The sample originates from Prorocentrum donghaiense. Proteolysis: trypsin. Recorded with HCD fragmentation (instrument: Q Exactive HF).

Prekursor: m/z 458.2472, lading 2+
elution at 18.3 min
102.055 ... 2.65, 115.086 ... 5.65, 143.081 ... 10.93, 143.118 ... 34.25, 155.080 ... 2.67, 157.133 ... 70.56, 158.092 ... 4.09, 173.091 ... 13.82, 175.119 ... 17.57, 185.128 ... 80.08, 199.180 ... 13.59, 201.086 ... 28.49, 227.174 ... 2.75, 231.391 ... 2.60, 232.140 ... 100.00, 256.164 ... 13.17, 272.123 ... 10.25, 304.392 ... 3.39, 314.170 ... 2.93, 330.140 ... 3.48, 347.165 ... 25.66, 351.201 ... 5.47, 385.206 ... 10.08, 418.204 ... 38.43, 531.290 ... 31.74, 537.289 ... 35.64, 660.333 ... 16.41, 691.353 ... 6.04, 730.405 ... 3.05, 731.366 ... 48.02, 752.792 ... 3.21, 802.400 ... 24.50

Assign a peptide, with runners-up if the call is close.
LAAEIAN(+0.98)GR
ID confidence: 0.99

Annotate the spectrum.
  175.119 y1
  232.140 y2
  347.165 y3
  418.204 y4
  531.290 y5
  660.333 y6
  731.366 y7
  802.400 y8
  185.128 b2
  256.164 b3
  385.206 b4
  158.092 y1-NH3
  330.140 y3-NH3
  157.133 a2
  115.086 int AA-CO
  143.081 int AA
  173.091 int AE-CO
  201.086 int AE
  272.123 int AAE
  314.170 int AEI
  102.055 E immonium

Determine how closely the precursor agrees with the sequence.
The calculated m/z is 458.2483, so the error is -2.5 ppm.

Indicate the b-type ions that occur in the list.
b2, b3 and b4.

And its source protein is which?
Chlorophyll a-chlorophyll c2-peridinin-protein (acpPC, A0A2U8YM03), residues 108 to 116; it is shared, with other genes numbering 40.

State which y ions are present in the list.
y1, y2, y3, y4, y5, y6, y7 and y8.